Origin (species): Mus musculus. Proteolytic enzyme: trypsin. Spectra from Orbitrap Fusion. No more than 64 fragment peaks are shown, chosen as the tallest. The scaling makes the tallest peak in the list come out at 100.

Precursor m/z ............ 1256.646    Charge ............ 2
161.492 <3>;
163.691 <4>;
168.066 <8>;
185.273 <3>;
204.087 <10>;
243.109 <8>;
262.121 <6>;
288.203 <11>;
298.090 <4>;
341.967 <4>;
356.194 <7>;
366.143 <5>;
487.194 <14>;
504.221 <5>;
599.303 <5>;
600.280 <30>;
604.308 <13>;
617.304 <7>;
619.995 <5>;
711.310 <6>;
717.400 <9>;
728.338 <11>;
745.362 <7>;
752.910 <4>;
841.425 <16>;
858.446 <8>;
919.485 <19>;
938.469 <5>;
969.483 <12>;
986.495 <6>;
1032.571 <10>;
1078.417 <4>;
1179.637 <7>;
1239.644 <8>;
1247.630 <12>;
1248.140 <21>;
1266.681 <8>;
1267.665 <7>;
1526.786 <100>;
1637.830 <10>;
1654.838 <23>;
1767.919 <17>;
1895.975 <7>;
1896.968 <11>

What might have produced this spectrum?
* QNFNLQLQPYSFITTLSNDLR 0.99

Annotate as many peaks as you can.
288.203	y2 +LR
604.308	y5 +SND
919.485	y8 +TTL
1032.571	y9 +I
1179.637	y10 +F
1526.786	y13 +PYS
1654.838	y14 +Q
1767.919	y15 +L
1895.975	y16 +Q
243.109	b2 +QN
504.221	b4 +FN
617.304	b5 +L
745.362	b6 +Q
858.446	b7 +L
1637.830	y14-NH3
487.194	b4-NH3
600.280	b5-NH3
728.338	b6-NH3
841.425	b7-NH3
969.483	b8-NH3
1247.630	p-H2O 2+
1248.140	p-NH3 2+
262.121	int. NF
356.194	int. NLQ
1896.968	y16 13C

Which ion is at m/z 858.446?
It is b7 at m/z 858.446: the first 7 residues (QNFNLQL), charge 1+.

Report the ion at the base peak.
It is y13 at m/z 1526.786: the last 13 residues (PYSFITTLSNDLR), charge 1+.

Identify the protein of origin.
Apolipoprotein B-100 (Apob, E9Q414), residues 1782 to 1802.